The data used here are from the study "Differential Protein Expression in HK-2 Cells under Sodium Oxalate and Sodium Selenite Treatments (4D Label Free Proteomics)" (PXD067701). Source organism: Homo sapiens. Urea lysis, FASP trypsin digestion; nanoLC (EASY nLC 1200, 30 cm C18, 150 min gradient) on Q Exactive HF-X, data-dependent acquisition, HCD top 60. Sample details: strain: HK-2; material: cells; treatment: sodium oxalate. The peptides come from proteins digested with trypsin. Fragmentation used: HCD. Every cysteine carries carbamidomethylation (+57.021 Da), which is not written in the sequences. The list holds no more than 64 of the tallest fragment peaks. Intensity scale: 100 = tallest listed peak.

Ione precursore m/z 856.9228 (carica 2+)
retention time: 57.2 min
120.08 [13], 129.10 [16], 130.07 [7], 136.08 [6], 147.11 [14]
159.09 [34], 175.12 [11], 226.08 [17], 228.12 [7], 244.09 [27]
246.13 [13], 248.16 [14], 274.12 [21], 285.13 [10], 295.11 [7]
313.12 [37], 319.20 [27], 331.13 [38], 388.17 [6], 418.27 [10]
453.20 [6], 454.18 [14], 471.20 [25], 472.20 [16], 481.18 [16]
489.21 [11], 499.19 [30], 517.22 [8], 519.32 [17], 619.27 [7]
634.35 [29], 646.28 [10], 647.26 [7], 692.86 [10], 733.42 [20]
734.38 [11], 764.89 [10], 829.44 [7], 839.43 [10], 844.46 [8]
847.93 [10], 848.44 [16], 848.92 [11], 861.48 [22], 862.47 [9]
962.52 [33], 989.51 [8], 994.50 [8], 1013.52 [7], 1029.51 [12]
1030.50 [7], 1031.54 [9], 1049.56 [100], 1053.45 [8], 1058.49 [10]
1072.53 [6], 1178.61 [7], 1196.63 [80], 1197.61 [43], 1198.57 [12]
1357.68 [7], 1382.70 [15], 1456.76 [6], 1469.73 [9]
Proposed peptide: ENSWFSTQVDTVATK [0.99]
Formula: C75H113N19O27
Explained intensity: 66%
Cleavages seen: 13 of 14
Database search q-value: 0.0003
Peptide ends: one end was not made by the enzyme
Assignments:
mz,ion
1049.56,y10
1196.63,y11
331.13,b3
313.12,b3-H2O
159.09,imm. W
962.52,y9
499.19,b4-H2O
634.35,y6
244.09,b2
319.20,y3
861.48,y8
274.12,internal SW
733.42,y7
519.32,y5
226.08,b2-H2O
129.10,y1-H2O
1382.70,y12
248.16,y2
147.11,y1
246.13,internal SW-CO
120.08,imm. F
489.21,a4
646.28,b5-H2O
418.27,y4
1469.73,y13
1031.54,y10-H2O
517.22,b4
844.46,y8-NH3
1178.61,y11-H2O
647.26,b5-NH3
388.17,internal NSW